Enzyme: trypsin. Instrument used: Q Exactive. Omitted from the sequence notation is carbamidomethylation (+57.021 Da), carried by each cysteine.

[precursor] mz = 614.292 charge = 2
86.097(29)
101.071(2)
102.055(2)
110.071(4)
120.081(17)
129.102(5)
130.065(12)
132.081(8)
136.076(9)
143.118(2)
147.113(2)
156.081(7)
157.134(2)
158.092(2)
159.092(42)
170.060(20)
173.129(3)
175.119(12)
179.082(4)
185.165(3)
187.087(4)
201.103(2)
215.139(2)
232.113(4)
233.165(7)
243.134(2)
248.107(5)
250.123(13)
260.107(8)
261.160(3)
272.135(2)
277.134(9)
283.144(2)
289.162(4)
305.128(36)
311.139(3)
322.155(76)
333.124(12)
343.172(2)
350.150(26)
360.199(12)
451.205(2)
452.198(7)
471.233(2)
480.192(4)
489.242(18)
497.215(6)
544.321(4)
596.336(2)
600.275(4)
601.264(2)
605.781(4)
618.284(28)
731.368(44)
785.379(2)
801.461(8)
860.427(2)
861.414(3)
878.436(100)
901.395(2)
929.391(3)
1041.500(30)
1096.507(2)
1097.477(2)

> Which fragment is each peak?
[(175.12, "y1+ +R"), (289.16, "y2+ +N"), (360.20, "y3+ +A"), (489.24, "y4+ +E"), (618.28, "y5+ +E"), (731.37, "y6+ +L"), (878.44, "y7+ +F"), (1041.50, "y8+ +Y"), (350.15, "b2+ +WY"), (497.22, "b3+ +F"), (158.09, "y1-NH3+"), (272.14, "y2-NH3+"), (343.17, "y3-NH3+"), (471.23, "y4-H2O+"), (600.28, "y5-H2O+"), (601.26, "y5-NH3+"), (860.43, "y7-H2O+"), (861.41, "y7-NH3+"), (322.16, "a2+"), (605.78, "p-NH3++"), (215.14, "int. LE-CO"), (233.17, "int. FL-CO"), (243.13, "int. LE"), (261.16, "int. FL"), (283.14, "int. YF-CO"), (311.14, "int. YF"), (86.10, "immonium L/I"), (102.06, "immonium E"), (120.08, "immonium F"), (136.08, "immonium Y"), (159.09, "immonium W")]

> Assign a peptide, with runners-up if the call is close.
WYFLEEANR
Certainty: 0.99
Competing matches: none in contention